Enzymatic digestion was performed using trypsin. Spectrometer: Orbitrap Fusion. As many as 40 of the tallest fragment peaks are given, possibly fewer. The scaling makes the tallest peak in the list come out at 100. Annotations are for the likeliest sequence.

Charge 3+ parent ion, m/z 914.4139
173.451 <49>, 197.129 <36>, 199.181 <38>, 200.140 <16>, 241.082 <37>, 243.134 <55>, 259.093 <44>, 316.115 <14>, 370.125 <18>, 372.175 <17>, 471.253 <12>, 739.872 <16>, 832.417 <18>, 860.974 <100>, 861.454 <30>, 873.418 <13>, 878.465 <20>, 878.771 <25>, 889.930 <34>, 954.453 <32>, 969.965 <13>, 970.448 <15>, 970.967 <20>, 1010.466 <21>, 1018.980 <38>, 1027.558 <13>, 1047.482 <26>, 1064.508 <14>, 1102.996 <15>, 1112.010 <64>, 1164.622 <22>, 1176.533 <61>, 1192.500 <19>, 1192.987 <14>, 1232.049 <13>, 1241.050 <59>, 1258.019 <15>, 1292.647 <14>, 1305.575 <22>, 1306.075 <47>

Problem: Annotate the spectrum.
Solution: {"199.181": "a(2)", "241.082": "int(EE-H2O)", "243.134": "y(2)-H2O", "259.093": "int(EE)", "316.115": "int(EEG)", "372.175": "y(3)-H2O", "471.253": "b(4)", "739.872": "b(13)^2", "832.417": "b(15)^2", "889.930": "b(16)^2", "954.453": "b(17)^2", "1010.466": "b(18)-NH3^2", "1018.980": "b(18)^2", "1027.558": "b(9)", "1047.482": "b(19)^2", "1102.996": "b(20)-H2O^2", "1112.010": "b(20)^2", "1164.622": "b(10)", "1176.533": "b(21)^2", "1232.049": "b(22)-H2O^2", "1241.050": "b(22)^2", "1258.019": "y(22)^2", "1305.575": "b(23)^2", "1306.075": "y(23)-NH3^2"}

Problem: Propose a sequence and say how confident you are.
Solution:
1) LIDEVTKDLHQGEGQDEEGEEEEI: 99%

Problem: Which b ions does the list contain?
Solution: b4, b9, b10, b13, b15, b16, b17, b18, b19, b20, b21, b22 and b23.

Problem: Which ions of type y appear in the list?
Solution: y22.

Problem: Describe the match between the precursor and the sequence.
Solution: The error is 0.0 ppm relative to the theoretical m/z of 914.4139.